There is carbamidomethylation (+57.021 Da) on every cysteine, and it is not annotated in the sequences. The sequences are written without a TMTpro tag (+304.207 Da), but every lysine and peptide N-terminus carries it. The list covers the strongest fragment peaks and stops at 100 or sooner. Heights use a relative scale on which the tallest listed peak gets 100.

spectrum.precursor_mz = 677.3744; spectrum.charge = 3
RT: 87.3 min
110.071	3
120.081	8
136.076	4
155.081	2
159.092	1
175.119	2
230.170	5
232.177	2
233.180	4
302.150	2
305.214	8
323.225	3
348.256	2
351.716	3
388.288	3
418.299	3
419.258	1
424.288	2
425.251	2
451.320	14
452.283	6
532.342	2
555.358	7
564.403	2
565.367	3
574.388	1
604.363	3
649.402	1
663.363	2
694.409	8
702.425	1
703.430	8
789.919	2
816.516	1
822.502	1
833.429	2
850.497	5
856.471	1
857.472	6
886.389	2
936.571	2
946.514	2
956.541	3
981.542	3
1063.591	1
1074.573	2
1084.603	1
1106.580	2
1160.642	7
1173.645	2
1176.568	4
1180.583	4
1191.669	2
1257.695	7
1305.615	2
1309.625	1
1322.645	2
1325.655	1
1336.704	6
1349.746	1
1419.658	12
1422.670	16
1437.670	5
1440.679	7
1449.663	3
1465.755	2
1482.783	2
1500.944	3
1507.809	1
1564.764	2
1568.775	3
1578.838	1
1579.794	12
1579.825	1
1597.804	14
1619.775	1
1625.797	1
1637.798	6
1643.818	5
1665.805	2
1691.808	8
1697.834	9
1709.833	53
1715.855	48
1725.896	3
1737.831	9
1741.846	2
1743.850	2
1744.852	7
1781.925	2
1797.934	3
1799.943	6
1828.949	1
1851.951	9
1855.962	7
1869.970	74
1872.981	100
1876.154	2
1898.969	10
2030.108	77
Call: FLEYVQLGTSDK + a sodium ion in place of a proton (+21.982 Da) (site open) [possible]
What each peak is:
| m/z | ion |
|---|---|
| 120.081 | immonium F |
| 136.076 | immonium Y |
| 305.214 | cleaved tag |
| 424.288 | a1 |
| 451.320 | y1 |
| 452.283 | b1 |
| 565.367 | b2 |
| 694.409 | b3 |
| 789.919 | y11(2+) |
| 833.429 | y5 |
| 857.472 | b4 |
| 946.514 | y6 |
| 956.541 | b5 |
| 1074.573 | y7 |
| 1084.603 | b6 |
| 1173.645 | y8 |
| 1336.704 | y9 |
| 1465.755 | y10 |
| 1578.838 | y11 |
| 1579.794 | b11 |
| 2030.108 | precursor |

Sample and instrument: organism=Rattus norvegicus. Experimental condition: material: hippocampus; time: aged (70 weeks old at start); tmt mix: ethanol gavage and water gavage rats; fraction: 12. Digestion was done with trypsin. The instrument in this experiment was Q Exactive HF.